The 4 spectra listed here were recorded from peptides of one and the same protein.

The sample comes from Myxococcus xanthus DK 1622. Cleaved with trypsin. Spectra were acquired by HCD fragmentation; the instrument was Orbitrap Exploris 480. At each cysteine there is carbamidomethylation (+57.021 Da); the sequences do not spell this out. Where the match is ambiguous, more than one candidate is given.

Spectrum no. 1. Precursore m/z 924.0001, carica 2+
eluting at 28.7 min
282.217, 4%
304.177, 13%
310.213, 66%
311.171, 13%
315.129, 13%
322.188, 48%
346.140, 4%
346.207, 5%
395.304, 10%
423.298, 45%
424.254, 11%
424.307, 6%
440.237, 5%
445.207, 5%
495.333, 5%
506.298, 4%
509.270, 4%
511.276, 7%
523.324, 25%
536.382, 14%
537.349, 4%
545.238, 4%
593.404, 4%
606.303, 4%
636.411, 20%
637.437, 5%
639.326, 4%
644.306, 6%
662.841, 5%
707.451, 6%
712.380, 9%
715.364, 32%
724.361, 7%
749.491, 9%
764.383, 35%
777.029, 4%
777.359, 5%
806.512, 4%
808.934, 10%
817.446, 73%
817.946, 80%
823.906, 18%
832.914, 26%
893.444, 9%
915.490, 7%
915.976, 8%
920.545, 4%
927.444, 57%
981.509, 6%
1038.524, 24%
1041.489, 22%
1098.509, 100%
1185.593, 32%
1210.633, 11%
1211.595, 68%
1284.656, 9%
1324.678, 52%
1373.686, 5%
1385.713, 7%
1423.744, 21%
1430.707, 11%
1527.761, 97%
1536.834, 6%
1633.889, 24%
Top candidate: NVPIVIIGNPDGFAQHR
Est. probability: 99%
Alternative assignments: none
Peak labels: internal-VPI at 310.213, b3 at 311.171, internal-PIVI at 423.298, b4 at 424.254, y3 at 440.237, a5 at 495.333, b5-17 at 506.298, y4 at 511.276, b5 at 523.324, internal-PIVII at 536.382, internal-PIVIIG at 593.404, y11(2+) at 606.303, b6 at 636.411, y12(2+) at 662.841, y13(2+) at 712.380, y6 at 715.364, b7 at 749.491, b8 at 806.512, y15-17(2+) at 808.934, y15(2+) at 817.446, y15(2+) 13C at 817.946, precursor-17(2+) at 915.490, b9 at 920.545, y8 at 927.444, y9 at 1041.489, y10 at 1098.509, y11 at 1211.595, y12 at 1324.678, y13 at 1423.744, y14 at 1536.834, y15 at 1633.889

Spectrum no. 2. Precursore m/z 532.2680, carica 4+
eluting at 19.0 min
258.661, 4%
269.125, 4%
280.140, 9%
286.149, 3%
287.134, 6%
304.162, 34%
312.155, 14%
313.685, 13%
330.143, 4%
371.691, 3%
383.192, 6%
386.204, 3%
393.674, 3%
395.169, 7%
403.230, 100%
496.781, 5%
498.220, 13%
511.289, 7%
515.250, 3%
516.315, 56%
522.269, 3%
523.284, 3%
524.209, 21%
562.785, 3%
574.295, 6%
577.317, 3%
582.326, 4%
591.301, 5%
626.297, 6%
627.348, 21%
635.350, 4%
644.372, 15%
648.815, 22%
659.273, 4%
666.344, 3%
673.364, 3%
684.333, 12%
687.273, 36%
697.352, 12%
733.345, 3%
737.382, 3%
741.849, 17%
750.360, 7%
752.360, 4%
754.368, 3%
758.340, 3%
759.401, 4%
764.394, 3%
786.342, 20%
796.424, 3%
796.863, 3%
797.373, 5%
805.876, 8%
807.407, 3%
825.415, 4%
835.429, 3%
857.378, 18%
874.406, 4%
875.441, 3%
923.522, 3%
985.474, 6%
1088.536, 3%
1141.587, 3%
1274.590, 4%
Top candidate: AHADEYVAKPVDADQLVER
Est. probability: 99%
Alternative assignments: none
Peak labels: y4(2+) at 258.661, b3 at 280.140, y2-18 at 286.149, y2-17 at 287.134, y2 at 304.162, internal-PVD at 312.155, y5-18(2+) at 313.685, y6-17(2+) at 371.691, internal-PVDA at 383.192, y3-17 at 386.204, b7(2+) at 393.674, b4 at 395.169, y3 at 403.230, internal-PVDAD at 498.220, y4 at 516.315, b5 at 524.209, y10-17(2+) at 562.785, b11(2+) at 591.301, y5-17 at 627.348, y11(2+) at 635.350, y5 at 644.372, b12(2+) at 648.815, b13(2+) at 684.333, b6 at 687.273, b14(2+) at 741.849, y6 at 759.401, b7 at 786.342, b15-18(2+) at 796.863, b15(2+) at 805.876, b8 at 857.378, b9 at 985.474, y10 at 1141.587

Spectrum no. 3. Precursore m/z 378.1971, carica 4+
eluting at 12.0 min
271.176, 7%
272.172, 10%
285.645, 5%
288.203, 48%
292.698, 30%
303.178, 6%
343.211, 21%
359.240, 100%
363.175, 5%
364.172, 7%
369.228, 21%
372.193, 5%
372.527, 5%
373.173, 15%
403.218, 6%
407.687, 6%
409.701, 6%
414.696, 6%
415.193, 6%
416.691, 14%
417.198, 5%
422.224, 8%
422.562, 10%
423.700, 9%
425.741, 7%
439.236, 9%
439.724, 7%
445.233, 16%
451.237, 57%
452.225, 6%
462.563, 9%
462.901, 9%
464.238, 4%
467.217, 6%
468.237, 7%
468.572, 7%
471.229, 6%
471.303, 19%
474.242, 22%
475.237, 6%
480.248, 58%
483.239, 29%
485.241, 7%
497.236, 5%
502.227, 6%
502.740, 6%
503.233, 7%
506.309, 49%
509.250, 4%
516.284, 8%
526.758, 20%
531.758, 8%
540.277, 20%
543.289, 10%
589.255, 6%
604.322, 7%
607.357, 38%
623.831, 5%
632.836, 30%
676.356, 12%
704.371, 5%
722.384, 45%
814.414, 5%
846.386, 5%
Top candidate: ASSGKNDKDTFALR
Est. probability: 99%
Alternative assignments: none
Peak labels: y2-17 at 271.176, y2 at 288.203, y3 at 359.240, y10(3+) at 403.218, internal-GKND at 415.193, y11(3+) at 422.224, y11(3+) 13C at 422.562, y7(2+) at 425.741, y12(3+) at 451.237, y13(3+) at 480.248, b10(2+) at 502.740, y4 at 506.309, y9(2+) at 540.277, y10(2+) at 604.322, y5 at 607.357, y11-18(2+) at 623.831, y11(2+) at 632.836, y12(2+) at 676.356, y6-18 at 704.371, y6 at 722.384

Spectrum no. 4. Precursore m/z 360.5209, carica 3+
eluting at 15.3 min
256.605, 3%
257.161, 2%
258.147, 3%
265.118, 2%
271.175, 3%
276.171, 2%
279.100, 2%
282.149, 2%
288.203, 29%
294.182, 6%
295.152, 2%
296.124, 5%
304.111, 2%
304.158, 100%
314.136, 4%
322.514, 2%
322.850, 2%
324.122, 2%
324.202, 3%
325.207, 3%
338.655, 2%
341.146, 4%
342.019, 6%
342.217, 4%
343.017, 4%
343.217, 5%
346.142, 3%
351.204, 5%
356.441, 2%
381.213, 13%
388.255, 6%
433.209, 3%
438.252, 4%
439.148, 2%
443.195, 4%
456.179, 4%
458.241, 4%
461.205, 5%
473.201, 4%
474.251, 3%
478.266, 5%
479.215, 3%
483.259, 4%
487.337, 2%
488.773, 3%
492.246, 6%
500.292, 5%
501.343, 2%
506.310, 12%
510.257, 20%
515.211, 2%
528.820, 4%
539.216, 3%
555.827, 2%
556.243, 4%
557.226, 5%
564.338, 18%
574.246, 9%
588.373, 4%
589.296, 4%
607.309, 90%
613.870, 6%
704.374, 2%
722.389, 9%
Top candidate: NDKDTFALR
Est. probability: 99%
Alternative assignments: none
Peak labels: y2-17 at 271.175, y2 at 288.203, b3-17 at 341.146, y3-17 at 342.217, b4-17 at 456.179, b4 at 473.201, y8-18(2+) at 474.251, y8(2+) at 483.259, y4 at 506.310, b5-18 at 556.243, b5-17 at 557.226, b5 at 574.246, y6-18 at 704.374, y6 at 722.389

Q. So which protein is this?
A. Response regulator FrzS (frzS, Q1D4U9).

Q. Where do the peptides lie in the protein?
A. NVPIVIIGNPDGFAQHR (77-93), AHADEYVAKPVDADQLVER (97-115), ASSGKNDKDTFALR (330-343), NDKDTFALR (335-343).

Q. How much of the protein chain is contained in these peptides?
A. 50 of the 562 residues, or 9%.